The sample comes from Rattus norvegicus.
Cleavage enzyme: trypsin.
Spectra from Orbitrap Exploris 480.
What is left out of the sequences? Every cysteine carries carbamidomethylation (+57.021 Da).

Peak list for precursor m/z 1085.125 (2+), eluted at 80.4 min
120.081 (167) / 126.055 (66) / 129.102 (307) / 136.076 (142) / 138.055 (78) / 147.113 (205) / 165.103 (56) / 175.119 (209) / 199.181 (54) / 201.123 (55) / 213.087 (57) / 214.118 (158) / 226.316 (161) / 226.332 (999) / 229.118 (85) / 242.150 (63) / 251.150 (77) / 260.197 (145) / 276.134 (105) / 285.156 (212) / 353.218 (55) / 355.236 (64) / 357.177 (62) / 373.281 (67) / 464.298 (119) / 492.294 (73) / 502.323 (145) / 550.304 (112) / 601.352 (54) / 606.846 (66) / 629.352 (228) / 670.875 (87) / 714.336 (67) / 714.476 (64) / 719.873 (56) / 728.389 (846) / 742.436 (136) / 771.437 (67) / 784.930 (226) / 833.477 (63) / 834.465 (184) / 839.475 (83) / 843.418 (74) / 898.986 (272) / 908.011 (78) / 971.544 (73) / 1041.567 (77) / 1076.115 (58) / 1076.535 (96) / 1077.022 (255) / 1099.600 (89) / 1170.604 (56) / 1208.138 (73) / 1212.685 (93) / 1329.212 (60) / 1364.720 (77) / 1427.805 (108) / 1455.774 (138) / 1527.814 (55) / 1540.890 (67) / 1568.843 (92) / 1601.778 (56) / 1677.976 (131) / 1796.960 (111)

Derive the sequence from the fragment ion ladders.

At charge 2+, a precursor m/z of 1085.125 gives a neutral mass of 2168.235 Da.

y series, read from the C-terminus, beginning at water plus a proton (19.018):
y1 147.113: +128.095 = K
y2 260.197: +113.084 = L/I
y3 373.281: +113.084 = L/I
y4 502.323: +129.042 = E
y6 714.476: +212.153 = a mass that would fit L/I + V
y? 1427.805: +713.329 = an unread stretch
y? 1540.890: +113.085 = L/I
Delta (MH+ - last y): 628.35 = an unread stretch

b ions, from the N-terminus, starting at a proton (1.007):
b? 355.236: +354.229 = an unread stretch
b? 492.294: +137.058 = H
b? 629.352: +137.058 = H
b? 742.436: +113.084 = L/I
b? 971.544: +229.108 = a mass that would fit Q + T
b? 1099.600: +128.056 = Q
b? 1212.685: +113.085 = L/I
b? 1455.774: +243.089 = a mass that would fit D + Q, or E + N, or G + W
b? 1568.843: +113.069 = L/I
b? 1796.960: +228.117 = a mass that would fit D + L/I, or E + V
Difference between MH+ less water and the last b ion: 354.27 = an unread stretch

Given the precursor mass, the b ion at 1568.843 and the y ion at 502.323 break bonds that are 99.08 apart: V

So far the sequence reads (354.229 Da)HHL(229.108 Da)QL(243.089 Da)LVELLK, with masses in place of the unread parts. I and L are not distinguished.

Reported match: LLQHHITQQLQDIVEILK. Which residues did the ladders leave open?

- LLQ: calculated 354.227, observed 354.229
- TQ: calculated 229.106, observed 229.108
- QD: calculated 243.086, observed 243.089
The whole peptide comes to 2168.232 Da, against 2168.235 measured.

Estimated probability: 99%
Annotated peaks: b12^2 = 728.389; y1-18 = 129.102; b15^2 = 898.986; b5 = 629.352; b13^2 = 784.930; y1 = 147.113; b14^2 = 834.465; y4 = 502.323; y2 = 260.197; b12 = 1455.774; b6 = 742.436; a4 = 464.298; b9^2 = 550.304; b15 = 1796.960; y12 = 1427.805; b10 = 1212.685; b13 = 1568.843; b9 = 1099.600; b11^2 = 670.875; internal-DI = 229.118; y14^2 = 839.475; y15^2 = 908.011; internal-HI = 251.150; b4 = 492.294; b8 = 971.544; y13 = 1540.890; y3 = 373.281; b10^2 = 606.846; y6 = 714.476; b3 = 355.236; internal-LQ = 242.150; internal-LQD = 357.177; p-18^2 = 1076.115; b12-17^2 = 719.873; internal-DI-28 = 201.123; a2 = 199.181